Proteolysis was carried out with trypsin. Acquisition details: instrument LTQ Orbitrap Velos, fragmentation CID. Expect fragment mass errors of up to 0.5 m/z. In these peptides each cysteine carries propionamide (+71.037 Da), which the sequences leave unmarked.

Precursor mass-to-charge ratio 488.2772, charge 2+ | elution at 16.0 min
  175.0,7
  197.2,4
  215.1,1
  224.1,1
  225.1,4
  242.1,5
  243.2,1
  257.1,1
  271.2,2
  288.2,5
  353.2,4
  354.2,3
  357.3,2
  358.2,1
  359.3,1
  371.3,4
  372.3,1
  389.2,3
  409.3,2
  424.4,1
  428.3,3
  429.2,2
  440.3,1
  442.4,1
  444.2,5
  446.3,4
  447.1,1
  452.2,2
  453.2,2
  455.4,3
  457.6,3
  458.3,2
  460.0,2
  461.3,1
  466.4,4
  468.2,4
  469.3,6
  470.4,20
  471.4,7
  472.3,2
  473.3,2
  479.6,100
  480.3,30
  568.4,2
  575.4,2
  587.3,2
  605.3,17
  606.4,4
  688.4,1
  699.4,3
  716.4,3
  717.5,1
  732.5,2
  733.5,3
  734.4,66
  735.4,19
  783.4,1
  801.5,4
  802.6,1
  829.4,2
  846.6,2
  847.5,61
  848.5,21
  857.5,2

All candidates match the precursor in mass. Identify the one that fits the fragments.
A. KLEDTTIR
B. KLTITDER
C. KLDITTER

Candidate A: KLEDTTIR. Looking at matched b and y ions, we get 13 for A, 6 for B and 8 for C.

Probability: 0.99
Labelled peaks:
y(1)	175.0
b(2)-NH3	225.1
b(2)	242.1
y(2)-NH3	271.2
y(2)	288.2
b(3)-H2O	353.2
y(3)	389.2
b(4)-H2O	468.2
b(4)-NH3	469.3
p-H2O++	479.6
p-NH3++	480.3
b(5)	587.3
y(5)	605.3
y(5) M+1	606.4
y(6)-H2O	716.4
y(6)-H2O M+1	717.5
y(6)	734.4
y(6) M+1	735.4
b(7)	801.5
b(7) M+1	802.6
y(7)	847.5
y(7) M+1	848.5